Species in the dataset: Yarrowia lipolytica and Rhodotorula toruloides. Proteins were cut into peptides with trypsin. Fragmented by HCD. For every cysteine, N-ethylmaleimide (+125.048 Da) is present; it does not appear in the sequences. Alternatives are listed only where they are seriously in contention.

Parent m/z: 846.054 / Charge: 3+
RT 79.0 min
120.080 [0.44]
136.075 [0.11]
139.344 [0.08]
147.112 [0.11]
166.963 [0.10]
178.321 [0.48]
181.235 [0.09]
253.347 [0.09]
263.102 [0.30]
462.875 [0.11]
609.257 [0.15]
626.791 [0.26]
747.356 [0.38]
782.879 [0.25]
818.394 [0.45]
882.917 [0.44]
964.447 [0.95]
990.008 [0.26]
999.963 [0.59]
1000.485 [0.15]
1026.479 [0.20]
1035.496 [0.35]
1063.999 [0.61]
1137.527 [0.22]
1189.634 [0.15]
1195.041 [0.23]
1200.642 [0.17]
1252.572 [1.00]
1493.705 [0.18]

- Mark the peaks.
  1252.57 = y(10), 964.45 = y(17)(2+), 1064.00 = y(20)(2+), 999.96 = y(18)(2+), 818.39 = y(6), 120.08 = imm F, 882.92 = y(16)(2+), 747.36 = y(5), 1035.50 = y(19)(2+), 263.10 = b(2), 626.79 = y(10)(2+), 782.88 = y(14)(2+), 1195.04 = y(22)(2+), 1137.53 = y(21)(2+), 1026.48 = y(8), 1493.71 = y(13), 609.26 = b(6), 136.08 = imm Y

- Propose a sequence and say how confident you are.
  FDFGAAYEAAGALPEHAAEWQER, probability 0.99